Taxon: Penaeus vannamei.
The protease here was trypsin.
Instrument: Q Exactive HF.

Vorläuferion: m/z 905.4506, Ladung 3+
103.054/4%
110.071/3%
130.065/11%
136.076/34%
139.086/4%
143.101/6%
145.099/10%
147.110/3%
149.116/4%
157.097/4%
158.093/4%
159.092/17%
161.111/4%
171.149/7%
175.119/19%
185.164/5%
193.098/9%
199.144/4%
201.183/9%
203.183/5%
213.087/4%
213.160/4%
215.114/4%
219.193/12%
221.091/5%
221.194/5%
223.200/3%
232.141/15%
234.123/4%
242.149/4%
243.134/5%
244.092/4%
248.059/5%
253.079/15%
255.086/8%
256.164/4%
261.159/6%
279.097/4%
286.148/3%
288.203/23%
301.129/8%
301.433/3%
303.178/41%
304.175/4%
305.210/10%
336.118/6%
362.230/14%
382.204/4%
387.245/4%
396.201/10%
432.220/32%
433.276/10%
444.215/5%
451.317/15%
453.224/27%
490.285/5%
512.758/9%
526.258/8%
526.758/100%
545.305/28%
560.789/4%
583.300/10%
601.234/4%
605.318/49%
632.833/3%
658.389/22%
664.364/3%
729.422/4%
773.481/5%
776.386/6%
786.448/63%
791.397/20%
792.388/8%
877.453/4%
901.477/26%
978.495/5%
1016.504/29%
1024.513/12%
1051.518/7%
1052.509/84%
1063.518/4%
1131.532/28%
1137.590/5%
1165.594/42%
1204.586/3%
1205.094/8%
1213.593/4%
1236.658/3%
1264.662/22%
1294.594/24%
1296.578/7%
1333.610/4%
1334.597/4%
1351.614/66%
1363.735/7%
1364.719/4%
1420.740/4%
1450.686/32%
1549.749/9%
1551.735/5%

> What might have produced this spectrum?
[iTRAQ8plex]-GAGDWNFLVVGYDDDGALLEAGR
Conf.: confident, 99%

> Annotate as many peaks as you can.
175.119 y1, 232.141 y2, 303.178 y3, 432.220 y4, 545.305 y5, 658.389 y6, 729.422 y7, 786.448 y8, 901.477 y9, 1016.504 y10, 1131.532 y11, 1294.594 y12, 1351.614 y13, 1450.686 y14, 1549.749 y15, 362.230 b1, 433.276 b2, 605.318 b4, 791.397 b5, 1052.509 b7, 1165.594 b8, 1264.662 b9, 1363.735 b10, 1420.740 b11, 158.093 y1-NH3, 215.114 y2-NH3, 286.148 y3-NH3, 1333.610 y13-H2O, 1334.597 y13-NH3, 1024.513 a7, 157.097 int VG, 171.149 int VV-CO, 185.164 int LV-CO, 193.098 int GY-CO, 199.144 int VV, 213.160 int LV, 221.091 int GY, 242.149 int GAL, 243.134 int LE, 244.092 int AGD, 256.164 int VVG, 261.159 int FL, 279.097 int YD, 301.129 int WN, 336.118 int GYD, 136.076 immonium Y, 159.092 immonium W

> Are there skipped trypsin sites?
No missed cleavages.

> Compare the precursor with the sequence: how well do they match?
We calculate m/z 905.4503, so the error is +0.3 ppm.